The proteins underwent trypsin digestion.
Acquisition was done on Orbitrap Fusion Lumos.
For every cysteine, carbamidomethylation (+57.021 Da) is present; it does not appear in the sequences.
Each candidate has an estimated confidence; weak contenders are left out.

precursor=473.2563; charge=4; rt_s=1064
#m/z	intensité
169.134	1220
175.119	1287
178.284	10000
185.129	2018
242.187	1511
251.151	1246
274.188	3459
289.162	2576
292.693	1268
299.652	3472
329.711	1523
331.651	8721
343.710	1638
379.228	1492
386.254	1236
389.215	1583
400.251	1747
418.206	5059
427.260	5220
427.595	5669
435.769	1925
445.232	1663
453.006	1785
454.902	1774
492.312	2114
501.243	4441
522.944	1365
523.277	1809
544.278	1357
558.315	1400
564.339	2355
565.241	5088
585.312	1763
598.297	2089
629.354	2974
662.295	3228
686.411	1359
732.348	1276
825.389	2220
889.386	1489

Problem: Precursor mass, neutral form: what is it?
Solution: 1888.996 Da, obtained as 4 × (m/z − 1.00728).

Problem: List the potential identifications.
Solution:
- LKGLHHIALSGTPM[Oxidation]ENR | 99%

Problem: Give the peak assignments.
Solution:
* 175.119 = y1
* 185.129 = int(IA)
* 242.187 = b2
* 251.151 = int(LH)
* 289.162 = y2
* 299.652 = y5-CH4SO++
* 331.651 = y5++
* 343.710 = b6++
* 400.251 = b7++
* 418.206 = y3
* 427.260 = b8-NH3++
* 435.769 = b8++
* 445.232 = int(GLHH)
* 492.312 = b9++
* 501.243 = y4-CH4SO
* 564.339 = b11++
* 565.241 = y4
* 598.297 = y5-CH4SO
* 662.295 = y5
* 686.411 = b6
* 889.386 = y8-H2O

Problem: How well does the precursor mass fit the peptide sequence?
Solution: The theoretical value, m/z 473.2558, yields a relative error of +1.0 ppm.